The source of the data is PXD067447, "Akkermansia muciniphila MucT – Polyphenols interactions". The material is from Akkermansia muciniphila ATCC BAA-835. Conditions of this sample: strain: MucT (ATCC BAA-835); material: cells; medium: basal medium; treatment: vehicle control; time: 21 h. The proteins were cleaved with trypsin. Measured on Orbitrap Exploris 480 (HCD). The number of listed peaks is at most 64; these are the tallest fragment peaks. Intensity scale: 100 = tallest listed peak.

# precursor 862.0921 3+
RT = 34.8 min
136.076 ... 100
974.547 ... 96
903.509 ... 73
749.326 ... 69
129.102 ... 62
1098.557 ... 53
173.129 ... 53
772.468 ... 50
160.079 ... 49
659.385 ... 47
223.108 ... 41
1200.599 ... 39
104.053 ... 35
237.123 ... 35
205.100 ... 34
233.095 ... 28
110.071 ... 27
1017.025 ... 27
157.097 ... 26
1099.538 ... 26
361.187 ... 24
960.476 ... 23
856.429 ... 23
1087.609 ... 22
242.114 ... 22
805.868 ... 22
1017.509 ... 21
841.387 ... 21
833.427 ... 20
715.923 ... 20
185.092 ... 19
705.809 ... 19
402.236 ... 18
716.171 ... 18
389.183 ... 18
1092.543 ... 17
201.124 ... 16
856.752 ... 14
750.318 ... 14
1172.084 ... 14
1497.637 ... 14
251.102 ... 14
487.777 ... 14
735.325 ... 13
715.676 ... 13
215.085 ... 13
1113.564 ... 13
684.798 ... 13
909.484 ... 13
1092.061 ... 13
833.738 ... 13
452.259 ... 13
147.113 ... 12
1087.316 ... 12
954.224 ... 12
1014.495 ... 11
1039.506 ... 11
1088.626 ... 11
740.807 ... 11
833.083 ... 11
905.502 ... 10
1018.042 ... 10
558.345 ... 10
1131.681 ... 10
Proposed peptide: SPGFYLSRQDCNELAMLTRPGTK
Confidence in the match: high
Chemical formula: C111H178N32O35S2
Theoretical neutral mass: 2583.2574 Da
Precursor mass error: -1.1 ppm
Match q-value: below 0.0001
Taxon: Akkermansia muciniphila
Measured neutral mass: 2583.254 Da
Order taken from the database: S7-N12, T18-R19, P20-T22
Fragment assignments:
136.08,Imm-Y
974.55,y9
903.51,y8
749.33,b13++
129.10,y1-H2O
1098.56,y19++
173.13,int LS-CO
772.47,y7
659.39,y6
1200.60,y21++
104.05,Imm-M
1017.03,y18++
157.10,a2
361.19,a4
960.48,y17++
242.11,b3
805.87,b14++
841.39,b15++
185.09,b2
402.24,y4
389.18,b4
201.12,int LS
1172.08,y20++
1497.64,b13
487.78,y9++
684.80,b12++
452.26,y8++
147.11,y1
740.81,b13-NH3++
833.08,y22+++